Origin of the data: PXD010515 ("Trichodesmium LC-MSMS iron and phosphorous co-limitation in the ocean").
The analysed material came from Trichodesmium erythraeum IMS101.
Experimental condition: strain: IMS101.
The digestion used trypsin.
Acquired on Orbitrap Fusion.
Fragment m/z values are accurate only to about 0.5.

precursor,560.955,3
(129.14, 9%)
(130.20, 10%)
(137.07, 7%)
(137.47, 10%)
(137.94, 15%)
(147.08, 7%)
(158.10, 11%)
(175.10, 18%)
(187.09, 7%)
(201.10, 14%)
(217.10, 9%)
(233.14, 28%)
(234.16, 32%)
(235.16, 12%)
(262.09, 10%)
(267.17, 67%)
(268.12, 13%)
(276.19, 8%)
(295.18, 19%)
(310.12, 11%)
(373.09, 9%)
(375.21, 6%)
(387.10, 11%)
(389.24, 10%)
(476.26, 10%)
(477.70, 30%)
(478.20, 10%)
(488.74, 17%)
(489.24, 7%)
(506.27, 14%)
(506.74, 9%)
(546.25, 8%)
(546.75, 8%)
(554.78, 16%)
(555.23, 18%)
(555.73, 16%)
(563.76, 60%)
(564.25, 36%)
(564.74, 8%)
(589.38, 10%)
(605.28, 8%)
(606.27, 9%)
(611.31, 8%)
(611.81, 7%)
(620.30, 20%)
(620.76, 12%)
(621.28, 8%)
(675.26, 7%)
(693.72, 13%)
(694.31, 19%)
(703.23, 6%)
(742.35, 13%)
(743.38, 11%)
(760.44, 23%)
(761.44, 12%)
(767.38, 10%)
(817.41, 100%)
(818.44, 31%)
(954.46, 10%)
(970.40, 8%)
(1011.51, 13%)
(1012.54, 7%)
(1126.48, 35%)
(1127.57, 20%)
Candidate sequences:
1) FFFIN(+0.98)GHGGNISTLR 95%
Modified residues: deamidation on N5 | Theoretical neutral mass: 1679.8420 Da | Share of listed intensity explained: 54% | Bonds covered: 12 of 14 | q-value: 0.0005 | Protein: Creatininase (Tery_2901, Q110K5) | Taxon: Trichodesmium erythraeum | Order taken from the database: G9-N10, T13-L14
Ions assigned: 158.10 y(1)-NH3, 175.10 y(1), 267.17 a(2), 295.18 b(2), 389.24 y(3), 476.26 y(4), 477.70 y(9)++, 506.27 y(10)++, 546.75 b(10)++, 563.76 y(11)++, 589.38 y(5), 611.31 y(12)-H2O++, 620.30 y(12)++, 694.31 y(13)++, 760.44 y(7), 761.44 y(7) iso1, 767.38 y(14)++, 817.41 y(8), 818.44 y(8) iso1, 954.46 y(9), 1011.51 y(10), 1012.54 y(10) iso1, 1126.48 y(11), 1127.57 y(11) iso1